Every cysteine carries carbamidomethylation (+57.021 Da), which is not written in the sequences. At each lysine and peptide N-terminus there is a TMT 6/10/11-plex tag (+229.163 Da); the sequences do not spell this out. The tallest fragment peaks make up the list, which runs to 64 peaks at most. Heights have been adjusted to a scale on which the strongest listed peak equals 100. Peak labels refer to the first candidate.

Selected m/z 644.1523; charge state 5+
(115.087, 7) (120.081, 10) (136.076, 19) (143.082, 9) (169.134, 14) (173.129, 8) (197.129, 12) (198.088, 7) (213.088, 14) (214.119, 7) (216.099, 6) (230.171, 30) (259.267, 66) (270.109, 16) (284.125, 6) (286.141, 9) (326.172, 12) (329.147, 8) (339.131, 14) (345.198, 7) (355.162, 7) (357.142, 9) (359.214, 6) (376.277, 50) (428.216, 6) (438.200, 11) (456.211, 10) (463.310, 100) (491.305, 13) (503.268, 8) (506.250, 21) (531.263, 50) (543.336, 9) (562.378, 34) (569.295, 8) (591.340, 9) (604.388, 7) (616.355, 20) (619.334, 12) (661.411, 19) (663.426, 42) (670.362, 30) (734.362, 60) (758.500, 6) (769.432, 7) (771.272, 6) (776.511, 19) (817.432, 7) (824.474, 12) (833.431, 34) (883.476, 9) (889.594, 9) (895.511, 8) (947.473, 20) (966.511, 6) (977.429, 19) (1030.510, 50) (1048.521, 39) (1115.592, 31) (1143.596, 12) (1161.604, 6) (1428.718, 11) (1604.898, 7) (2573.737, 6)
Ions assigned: y1 +K at 376.277 | y2 +S at 463.310 | y3 +V at 562.378 | y4 +T at 663.426 | y5 +L at 776.511 | y6 +I at 889.594 | b1 +E at 359.214 | b2 +M(+15.99) at 506.250 | b3 +I at 619.334 | b4 +D at 734.362 | b5 +V at 833.431 | b6 +N at 947.473 | b7 +T at 1048.521 | b8 +I at 1161.604 | y5-H2O at 758.500 | b4-CH4SO at 670.362 | b5-CH4SO at 769.432 | b6-CH4SO at 883.476 | b7-H2O at 1030.510 | b8-H2O at 1143.596 | b11-H2O at 1428.718 | a3 at 591.340 | internal-PV-CO at 169.134 | internal-PV at 197.129 | internal-NT-H2O at 198.088 | internal-DP at 213.088 | internal-VN at 214.119 | internal-NT at 216.099 | internal-GDP at 270.109 | internal-IGD at 286.141 | internal-PVE at 326.172 | internal-DVN at 329.147 | internal-PDGS at 357.142 | internal-PDGSV at 456.211 | internal-PDGSVI at 569.295 | intact tag at 230.171
Best match: EM(+15.99)IDVNTIIGDPVETPDGSVILTVSK (very strong, 99%)
Mods: oxidation on M2
Mass error: -0.0 ppm
Intensity explained: 65%
Bonds covered: 14 of 25
Taxon: Bacillus subtilis
Precursor neutral mass: 3215.725 Da

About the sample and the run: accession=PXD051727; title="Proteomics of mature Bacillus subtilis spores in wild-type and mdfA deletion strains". The biological material was derived from Bacillus subtilis PY79. For digestion, trypsin was used. Instrument: Orbitrap Fusion.